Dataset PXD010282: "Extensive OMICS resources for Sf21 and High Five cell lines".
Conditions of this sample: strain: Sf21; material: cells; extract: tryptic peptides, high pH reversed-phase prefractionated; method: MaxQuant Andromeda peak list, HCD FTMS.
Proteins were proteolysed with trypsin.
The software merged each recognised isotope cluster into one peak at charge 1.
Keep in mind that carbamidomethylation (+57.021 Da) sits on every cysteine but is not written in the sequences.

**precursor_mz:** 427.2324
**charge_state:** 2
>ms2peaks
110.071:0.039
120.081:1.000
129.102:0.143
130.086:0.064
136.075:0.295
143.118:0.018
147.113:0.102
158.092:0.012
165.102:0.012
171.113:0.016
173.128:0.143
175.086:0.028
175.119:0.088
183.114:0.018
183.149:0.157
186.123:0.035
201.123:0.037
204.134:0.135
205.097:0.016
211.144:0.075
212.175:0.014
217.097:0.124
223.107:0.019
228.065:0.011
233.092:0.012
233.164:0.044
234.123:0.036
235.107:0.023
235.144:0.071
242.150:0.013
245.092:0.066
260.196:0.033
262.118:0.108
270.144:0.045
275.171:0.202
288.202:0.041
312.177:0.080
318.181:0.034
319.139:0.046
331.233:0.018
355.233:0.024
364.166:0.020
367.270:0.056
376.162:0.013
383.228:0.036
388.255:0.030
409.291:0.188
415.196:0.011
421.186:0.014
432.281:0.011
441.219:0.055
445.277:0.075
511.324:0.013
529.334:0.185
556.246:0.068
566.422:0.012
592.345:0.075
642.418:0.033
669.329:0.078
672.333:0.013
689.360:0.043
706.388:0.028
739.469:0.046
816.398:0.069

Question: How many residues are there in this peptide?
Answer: It has 8 residues.

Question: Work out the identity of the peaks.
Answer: 147.113 [y1], 204.134 [y2], 275.171 [y3], 388.255 [y4], 445.277 [y5], 592.345 [y6], 706.388 [y7], 262.118 [b2], 129.102 [y1-H2O], 130.086 [y1-NH3], 186.123 [y2-H2O], 689.360 [y7-NH3], 245.092 [b2-NH3], 234.123 [a2], 143.118 [internal GI-CO], 171.113 [internal GI], 205.097 [internal FG], 242.150 [internal GIA], 318.181 [internal FGI], 319.139 [internal NFG], 120.081 [F immonium]

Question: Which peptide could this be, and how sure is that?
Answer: {"FNFGIAGK": "high, 99%"}

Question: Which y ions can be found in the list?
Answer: y1, y2, y3, y4, y5, y6 and y7.

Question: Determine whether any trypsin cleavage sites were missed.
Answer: No site was missed.

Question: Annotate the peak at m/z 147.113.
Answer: What appears at m/z 147.113 is y1, namely the last residue (K), charge 1+.